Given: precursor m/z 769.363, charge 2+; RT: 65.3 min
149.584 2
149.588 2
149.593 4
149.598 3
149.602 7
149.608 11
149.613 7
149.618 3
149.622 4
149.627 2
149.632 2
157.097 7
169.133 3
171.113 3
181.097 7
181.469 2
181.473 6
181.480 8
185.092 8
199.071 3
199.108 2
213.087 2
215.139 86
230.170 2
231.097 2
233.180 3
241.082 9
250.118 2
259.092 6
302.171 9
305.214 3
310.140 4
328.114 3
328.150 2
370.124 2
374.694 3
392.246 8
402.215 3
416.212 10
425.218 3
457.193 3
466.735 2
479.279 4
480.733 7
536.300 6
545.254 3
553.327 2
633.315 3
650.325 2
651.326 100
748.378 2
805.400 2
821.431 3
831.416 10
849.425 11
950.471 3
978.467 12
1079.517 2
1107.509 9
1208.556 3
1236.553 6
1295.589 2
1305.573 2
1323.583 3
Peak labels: 215.139 [y2 +PV], 302.171 [y3 +S], 392.246 [b1 +(tmtpro)-S], 479.279 [b2 +S], 536.300 [b3 +G], 651.326 [b4 +D], 748.378 [b5 +P], 849.425 [b6 +T], 978.467 [b7 +E], 1107.509 [b8 +E], 1236.553 [b9 +E], 1323.583 [b10 +S], 633.315 [b4-H2O], 831.416 [b6-H2O], 1305.573 [b10-H2O], 821.431 [a6], 950.471 [a7], 1079.517 [a8], 1208.556 [a9], 1295.589 [a10], 157.097 [int SP-CO], 171.113 [int PT-CO], 181.097 [int PT-H2O], 185.092 [int SP], 199.108 [int PT], 213.087 [int DP], 231.097 [int TE], 241.082 [int EE-H2O], 259.092 [int EE], 310.140 [int PTE-H2O], 328.150 [int PTE], 457.193 [int PTEE], 305.214 [whole tag]
Suggested sequence: (tmtpro)-SSGDPTEEESPV (0.99)
Molecular formula: C57[13C]7H101N13[15N]2O28 | Calculated mass: 1536.7116 Da | Protein: Monocarboxylate transporter 1 (Slc16a1, P53986) | Location: 482-493 | Organism: Mus musculus | Neutral mass: 1536.711 Da | Peptide ends: one end was not made by the enzyme | Order taken from the database: P11-V12

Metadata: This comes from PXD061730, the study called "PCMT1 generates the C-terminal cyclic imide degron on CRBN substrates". The study covers Homo sapiens and Mus musculus. Conditions of this sample: run type: fraction series; material: hippocampus; tmt channels: wild type and Crbn knockout mice (4 each); fraction: 10. Proteins were proteolysed with trypsin. The fragmentation method was HCD, and the measurements were made on Orbitrap Eclipse.